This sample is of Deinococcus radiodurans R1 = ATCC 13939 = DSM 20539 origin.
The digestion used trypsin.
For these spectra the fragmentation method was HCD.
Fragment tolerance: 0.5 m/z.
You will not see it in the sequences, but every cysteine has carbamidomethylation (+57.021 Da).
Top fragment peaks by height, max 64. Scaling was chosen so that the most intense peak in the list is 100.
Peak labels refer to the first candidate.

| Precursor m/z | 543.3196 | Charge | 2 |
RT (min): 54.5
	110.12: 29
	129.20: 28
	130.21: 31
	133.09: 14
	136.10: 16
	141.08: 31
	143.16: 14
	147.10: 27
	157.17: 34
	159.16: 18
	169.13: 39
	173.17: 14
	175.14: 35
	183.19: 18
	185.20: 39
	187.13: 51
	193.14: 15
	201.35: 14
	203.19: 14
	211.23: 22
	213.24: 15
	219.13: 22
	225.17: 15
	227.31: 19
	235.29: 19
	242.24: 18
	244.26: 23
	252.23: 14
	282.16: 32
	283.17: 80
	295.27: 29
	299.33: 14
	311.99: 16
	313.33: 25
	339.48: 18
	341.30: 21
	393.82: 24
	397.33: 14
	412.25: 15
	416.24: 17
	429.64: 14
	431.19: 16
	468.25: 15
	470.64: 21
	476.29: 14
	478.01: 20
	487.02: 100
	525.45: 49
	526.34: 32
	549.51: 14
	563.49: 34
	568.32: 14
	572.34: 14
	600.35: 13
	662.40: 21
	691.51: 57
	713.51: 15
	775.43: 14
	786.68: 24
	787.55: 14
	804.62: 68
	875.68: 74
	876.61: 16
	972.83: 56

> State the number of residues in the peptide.
Peptide length = 10 residues.

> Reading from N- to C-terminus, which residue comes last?
The residue is arginine (R).

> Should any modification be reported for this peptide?
The answer is no.

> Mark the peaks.
175.14: y1
476.29: y4
563.49: y5
691.51: y6
804.62: y7
875.68: y8
972.83: y9
487.02: y9^2+
211.23: b2
157.17: y1-H2O
244.26: y2-H2O
282.16: y5^2+ or b3
876.61: y8 isotope

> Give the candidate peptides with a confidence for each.
IPALQSTLSR - confident

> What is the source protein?
V-type ATP synthase subunit I (atpI, Q9RWH3), residues 287 to 296.

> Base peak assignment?
m/z 487.02, ion y9^2+, the last 9 residues (PALQSTLSR), charge 2+.

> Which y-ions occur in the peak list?
y1, y4, y5, y6, y7, y8 and y9.